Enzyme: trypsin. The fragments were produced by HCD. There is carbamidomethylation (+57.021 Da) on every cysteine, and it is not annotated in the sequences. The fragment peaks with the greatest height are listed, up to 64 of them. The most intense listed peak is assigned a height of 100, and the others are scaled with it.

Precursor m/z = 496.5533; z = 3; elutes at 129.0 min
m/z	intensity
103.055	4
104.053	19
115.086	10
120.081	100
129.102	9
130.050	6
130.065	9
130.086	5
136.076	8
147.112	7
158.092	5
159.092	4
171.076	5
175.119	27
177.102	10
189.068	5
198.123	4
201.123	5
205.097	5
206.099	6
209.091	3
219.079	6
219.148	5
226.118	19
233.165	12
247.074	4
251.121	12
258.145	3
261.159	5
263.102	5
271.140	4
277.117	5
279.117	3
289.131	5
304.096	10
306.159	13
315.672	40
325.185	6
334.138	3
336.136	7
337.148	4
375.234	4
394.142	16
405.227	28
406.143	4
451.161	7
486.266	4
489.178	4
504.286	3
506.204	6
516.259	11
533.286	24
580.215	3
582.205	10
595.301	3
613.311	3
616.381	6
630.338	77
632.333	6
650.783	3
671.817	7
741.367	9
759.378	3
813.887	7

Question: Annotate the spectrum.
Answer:
m/z 175.12: y1 +R
m/z 306.16: y2 +M
m/z 405.23: y3 +V
m/z 533.29: y4 +Q
m/z 630.34: y5 +P
m/z 315.67: y5(2+)
m/z 759.38: y6 +E
m/z 279.12: b2 +MF
m/z 394.14: b3 +D
m/z 582.21: b5 +MG
m/z 158.09: y1-NH3
m/z 289.13: y2-NH3
m/z 516.26: y4-NH3
m/z 613.31: y5-NH3
m/z 741.37: y6-H2O
m/z 251.12: a2
m/z 177.10: internal GF-CO
m/z 189.07: internal MG
m/z 198.12: internal PQ-CO
m/z 205.10: internal GF
m/z 219.08: internal DM-CO
m/z 226.12: internal PQ
m/z 247.07: internal DM
m/z 263.10: internal FD
m/z 277.12: internal FE
m/z 304.10: internal DMG
m/z 325.19: internal PQV
m/z 334.14: internal GFE
m/z 336.14: internal MGF
m/z 451.16: internal FDMG
m/z 104.05: imm(M)
m/z 120.08: imm(F)

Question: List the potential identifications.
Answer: MFDMGFEPQVMR
Estimated confidence: firm, 99%
Alternatives: none close